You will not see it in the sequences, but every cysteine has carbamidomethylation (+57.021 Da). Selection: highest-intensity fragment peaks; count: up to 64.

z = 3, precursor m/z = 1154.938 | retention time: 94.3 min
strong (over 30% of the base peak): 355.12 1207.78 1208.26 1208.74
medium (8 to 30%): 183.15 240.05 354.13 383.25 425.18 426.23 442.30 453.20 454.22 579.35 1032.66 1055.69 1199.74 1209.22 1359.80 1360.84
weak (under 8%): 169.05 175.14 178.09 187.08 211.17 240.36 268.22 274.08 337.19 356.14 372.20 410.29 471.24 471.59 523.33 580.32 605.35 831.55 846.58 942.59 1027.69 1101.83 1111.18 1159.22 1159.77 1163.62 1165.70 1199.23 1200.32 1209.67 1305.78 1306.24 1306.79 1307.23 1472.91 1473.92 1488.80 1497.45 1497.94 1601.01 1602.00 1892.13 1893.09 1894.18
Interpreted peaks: 175.14 = y1 | 442.30 = y4 | 605.35 = y5 | 846.58 = y7 | 1032.66 = y8 | 1163.62 = y9 | 1359.80 = y11 | 1472.91 = y12 | 1601.01 = y13 | 1892.13 = y16 | 1159.22 = y20 2+ | 1207.78 = y21 2+ | 1305.78 = y23 2+ | 372.20 = b3 | 471.24 = b4 | 425.18 = y4-NH3 | 240.05 = b2-NH3 | 354.13 = b3-H2O | 355.12 = b3-NH3 | 453.20 = b4-H2O | 356.14 = b3-NH3 M+1 | 1360.84 = y11 M+1 | 1473.92 = y12 M+1 | 1602.00 = y13 M+1 | 1893.09 = y16 M+1
Candidate peptides:
  QQDVPLGDPVPPSQLGPHQLPVMWQLYPGLR [very strong, 99%]
PTMs: none; Molecular formula: C159H244N42O43S; Share of listed intensity explained: 43%; Bond coverage: 15 of 30; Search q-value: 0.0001; Observed mass: 3461.792 Da; Order taken from the database: Q1-D3, P5-D8, P9-V10, P12-L15, G16-H18, P21-V22, Q25-L26, P28-L30

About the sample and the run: Digest: trypsin. Ion dissociation was performed by HCD. Low-resolution MS/MS; allow 0.5 m/z on fragment masses.